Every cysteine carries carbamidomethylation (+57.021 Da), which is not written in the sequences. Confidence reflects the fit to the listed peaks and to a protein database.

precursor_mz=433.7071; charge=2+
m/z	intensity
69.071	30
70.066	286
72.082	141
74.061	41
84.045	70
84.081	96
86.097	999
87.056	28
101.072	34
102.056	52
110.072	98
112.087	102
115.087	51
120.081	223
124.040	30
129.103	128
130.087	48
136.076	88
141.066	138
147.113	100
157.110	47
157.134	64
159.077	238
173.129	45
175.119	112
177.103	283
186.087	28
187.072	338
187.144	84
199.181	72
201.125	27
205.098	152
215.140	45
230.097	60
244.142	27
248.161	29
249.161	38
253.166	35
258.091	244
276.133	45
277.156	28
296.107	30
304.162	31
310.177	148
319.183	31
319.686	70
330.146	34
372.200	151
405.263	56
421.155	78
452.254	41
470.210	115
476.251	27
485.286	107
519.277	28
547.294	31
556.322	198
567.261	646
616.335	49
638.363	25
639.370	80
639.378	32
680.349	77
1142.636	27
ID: GEIPCYK
Confidence in the match: 0.98
Close rivals: none
Formula: C38H59N9O12S; Monoisotopic mass: 865.4004 Da; Intensity explained: 55%; Bond coverage: 5 of 6; Protein match: Adenosine 5'-monophosphoramidase HNT1 (SMACR_05912, A0A8S9A0D2); Position in protein: 28-34; Taxon: Sordaria macrospora
Interpreted peaks: 70.066 -> immonium P, 84.045 -> immonium E-H2O, 84.081 -> immonium K-NH3, 86.097 -> immonium L/I, 102.056 -> immonium E, 129.103 -> y1-H2O, 130.087 -> y1-NH3, 136.076 -> immonium Y, 147.113 -> y1, 159.077 -> a2, 187.072 -> b2, 230.097 -> internal-PC-CO, 258.091 -> internal-PC, 310.177 -> y2, 421.155 -> internal-PCY, 470.210 -> y3, 567.261 -> y4, 680.349 -> y5

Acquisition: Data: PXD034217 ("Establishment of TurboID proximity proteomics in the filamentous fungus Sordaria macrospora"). Derived from Sordaria macrospora. The sample: material: mycelium; medium: Sordaria Westergaard's medium with 50 nM biotin and 40 mg/L arginine; time: 4 days growth; treatment: biotin boost 10 µM, 30 min; extract: biotin affinity purification (Strep-Tactin). Enzymatic digestion was performed using trypsin. Instrument of acquisition: Q Exactive HF. The software merged each recognised isotope cluster into one peak at charge 1.